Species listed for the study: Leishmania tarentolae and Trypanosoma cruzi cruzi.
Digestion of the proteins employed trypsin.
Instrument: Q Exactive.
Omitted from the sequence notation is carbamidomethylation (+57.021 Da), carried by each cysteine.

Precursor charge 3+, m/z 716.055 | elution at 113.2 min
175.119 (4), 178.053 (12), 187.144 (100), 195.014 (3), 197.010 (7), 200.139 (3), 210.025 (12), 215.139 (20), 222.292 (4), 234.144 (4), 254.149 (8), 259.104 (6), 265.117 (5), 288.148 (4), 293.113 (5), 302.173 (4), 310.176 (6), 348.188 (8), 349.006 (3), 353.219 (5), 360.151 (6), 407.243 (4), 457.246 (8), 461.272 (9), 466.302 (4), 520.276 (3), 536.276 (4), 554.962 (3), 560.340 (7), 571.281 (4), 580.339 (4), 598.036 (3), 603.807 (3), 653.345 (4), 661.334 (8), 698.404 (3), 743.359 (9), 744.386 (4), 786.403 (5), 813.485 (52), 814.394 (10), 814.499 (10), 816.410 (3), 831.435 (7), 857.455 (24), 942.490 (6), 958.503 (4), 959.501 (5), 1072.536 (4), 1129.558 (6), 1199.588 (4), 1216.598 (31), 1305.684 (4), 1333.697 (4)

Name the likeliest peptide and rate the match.
  RMPWTAAKEYVPGVVLNSK (prob. 99%)

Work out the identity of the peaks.
234.144	y2
348.188	y3
461.272	y4
560.340	y5
813.485	y8
407.243	y8++
288.148	b2
571.281	b4
743.359	b6
814.394	b7
942.490	b8
536.276	b9++
1333.697	b11
744.386	b13++
1216.598	b10-H2O
786.403	a7
1305.684	a11
254.149	int(VPG)
353.219	int(VPGV)
466.302	int(PGVVL)
520.276	int(KEYV)